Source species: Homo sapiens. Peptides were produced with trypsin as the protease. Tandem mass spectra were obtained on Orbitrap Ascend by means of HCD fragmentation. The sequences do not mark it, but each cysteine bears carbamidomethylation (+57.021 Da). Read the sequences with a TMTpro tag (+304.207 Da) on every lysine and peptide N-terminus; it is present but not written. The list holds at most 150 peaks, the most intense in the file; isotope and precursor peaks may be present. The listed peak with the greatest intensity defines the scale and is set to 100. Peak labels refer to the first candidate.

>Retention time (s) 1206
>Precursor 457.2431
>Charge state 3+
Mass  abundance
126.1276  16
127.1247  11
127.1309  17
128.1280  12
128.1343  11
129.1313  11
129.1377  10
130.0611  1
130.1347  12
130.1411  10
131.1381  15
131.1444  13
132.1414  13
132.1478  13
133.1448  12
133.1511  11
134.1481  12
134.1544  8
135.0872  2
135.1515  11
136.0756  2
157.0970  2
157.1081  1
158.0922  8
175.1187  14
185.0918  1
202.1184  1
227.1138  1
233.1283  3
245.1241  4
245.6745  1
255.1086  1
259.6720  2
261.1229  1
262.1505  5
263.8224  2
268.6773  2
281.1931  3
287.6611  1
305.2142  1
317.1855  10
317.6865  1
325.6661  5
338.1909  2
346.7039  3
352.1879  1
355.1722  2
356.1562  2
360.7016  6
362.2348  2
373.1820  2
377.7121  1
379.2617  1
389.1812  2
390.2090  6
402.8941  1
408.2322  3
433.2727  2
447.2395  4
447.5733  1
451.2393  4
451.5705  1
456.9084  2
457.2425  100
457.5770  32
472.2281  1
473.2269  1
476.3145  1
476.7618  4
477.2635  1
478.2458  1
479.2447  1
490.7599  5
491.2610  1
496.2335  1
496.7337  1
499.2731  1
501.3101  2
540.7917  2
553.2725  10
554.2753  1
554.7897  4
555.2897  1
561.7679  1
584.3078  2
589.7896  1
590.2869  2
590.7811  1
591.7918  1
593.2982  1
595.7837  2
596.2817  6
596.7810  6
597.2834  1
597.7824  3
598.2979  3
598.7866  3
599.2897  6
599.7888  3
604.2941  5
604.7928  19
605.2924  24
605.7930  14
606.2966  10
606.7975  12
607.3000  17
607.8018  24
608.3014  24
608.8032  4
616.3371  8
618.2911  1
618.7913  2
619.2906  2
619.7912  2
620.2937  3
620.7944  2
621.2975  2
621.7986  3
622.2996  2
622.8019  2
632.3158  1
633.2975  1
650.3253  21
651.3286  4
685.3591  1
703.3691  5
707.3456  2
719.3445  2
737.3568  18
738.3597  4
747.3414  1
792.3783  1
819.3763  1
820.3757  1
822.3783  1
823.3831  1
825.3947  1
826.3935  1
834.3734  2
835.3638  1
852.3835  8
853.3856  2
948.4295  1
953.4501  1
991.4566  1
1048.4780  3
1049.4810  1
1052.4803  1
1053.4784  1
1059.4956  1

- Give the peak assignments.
  175.12 y1 +R; 262.15 y2 +S; 390.21 y3 +Q; 553.27 y4 +Y; 650.33 y5 +P; 325.67 y5^2; 737.36 y6 +S; 852.38 y7 +D; 362.23 b1 +G; 259.67 b2^2 +R; 317.19 b3^2 +D; 360.70 b4^2 +S; 490.76 b6^2 +PY; 554.79 b7^2 +Q; 157.11 y1-H2O; 158.09 y1-NH3; 245.12 y2-NH3; 373.18 y3-NH3; 632.32 y5-H2O; 633.30 y5-NH3; 719.34 y6-H2O; 834.37 y7-H2O; 835.36 y7-NH3; 991.46 y8-NH3; 496.23 y8-NH3^2; 501.31 b2-NH3; 616.34 b3-NH3; 703.37 b4-NH3; 352.19 b4-NH3^2; 589.79 b8-NH3^2; 451.24 precursor-H2O^3; 457.24 precursor^3; 685.36 precursor^2; 157.10 internal SP-CO; 185.09 internal SP; 233.13 internal PY-CO; 261.12 internal PY; 389.18 internal PYQ; 136.08 imm(Y); 305.21 cleaved tag; 126.13 tag reporter; 127.12 tag reporter; 127.13 tag reporter; 128.13 tag reporter; 128.13 tag reporter; 129.13 tag reporter; 129.14 tag reporter; 130.13 tag reporter; 130.14 tag reporter; 131.14 tag reporter; 131.14 tag reporter; 132.14 tag reporter; 132.15 tag reporter; 133.14 tag reporter; 133.15 tag reporter; 134.15 tag reporter; 134.15 tag reporter; 135.15 tag reporter; 317.69 b3^2 iso1; 451.57 precursor-H2O^3 iso1; 457.58 precursor^3 iso1; 491.26 b6^2 iso1; 496.73 y8-NH3^2 iso1; 554.28 y4 iso1; 555.29 b7^2 iso1; 590.29 b8-NH3^2 iso1; 651.33 y5 iso1; 738.36 y6 iso1; 853.39 y7 iso1

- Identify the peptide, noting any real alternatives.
  GRDSPYQSR - 99%

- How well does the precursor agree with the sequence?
  Computed m/z 457.2430, giving +0.3 ppm error.

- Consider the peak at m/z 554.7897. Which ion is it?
  Peak m/z 554.7897 -> b7^2: the first 7 residues (GRDSPYQ), charge 2+.